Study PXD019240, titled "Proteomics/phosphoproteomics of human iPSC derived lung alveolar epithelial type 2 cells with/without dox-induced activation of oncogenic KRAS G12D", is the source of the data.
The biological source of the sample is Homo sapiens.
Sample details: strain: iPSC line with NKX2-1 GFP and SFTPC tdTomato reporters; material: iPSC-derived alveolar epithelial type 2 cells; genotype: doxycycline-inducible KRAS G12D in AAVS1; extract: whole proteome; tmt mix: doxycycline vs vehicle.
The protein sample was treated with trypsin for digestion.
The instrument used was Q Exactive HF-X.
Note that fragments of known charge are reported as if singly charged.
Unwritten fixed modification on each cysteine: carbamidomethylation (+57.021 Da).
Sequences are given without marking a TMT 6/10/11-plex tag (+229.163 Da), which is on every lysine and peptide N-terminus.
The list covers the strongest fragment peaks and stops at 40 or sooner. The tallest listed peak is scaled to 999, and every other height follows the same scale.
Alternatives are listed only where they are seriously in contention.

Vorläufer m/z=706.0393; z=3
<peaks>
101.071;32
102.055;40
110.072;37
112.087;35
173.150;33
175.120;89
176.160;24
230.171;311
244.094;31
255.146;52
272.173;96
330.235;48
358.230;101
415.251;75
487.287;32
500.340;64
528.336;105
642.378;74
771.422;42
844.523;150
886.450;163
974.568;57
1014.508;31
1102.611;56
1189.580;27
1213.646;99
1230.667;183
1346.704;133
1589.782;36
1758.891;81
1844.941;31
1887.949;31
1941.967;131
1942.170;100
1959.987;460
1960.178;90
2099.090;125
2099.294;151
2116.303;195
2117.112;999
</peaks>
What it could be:
1. QGINEDQEESQKPR	confident
PTMs: only the fixed ones
Error: -0.1 ppm
Matched intensity: 43%
Bonds covered: 11 of 13
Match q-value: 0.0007
Protein match: tRNA methyltransferase 10 homolog A (TRMT10A, Q8TBZ6)
Protein positions: 19-32
Marked peaks:
imm Q 101.071
imm E 102.055
imm R-NH3 112.087
y1+ 175.120
tag ion 230.171
y2-NH3+ 255.146
y2+ 272.173
a1+ 330.235
b1+ 358.230
b2+ 415.251
y6++ 487.287
a3+ 500.340
b3+ 528.336
b4+ 642.378
b5+ 771.422
y5+ 844.523
b6+ 886.450
b7+ 1014.508
y7+ 1102.611
y8-NH3+ 1213.646
y8+ 1230.667
y13+ 1758.891
b12+ 1844.941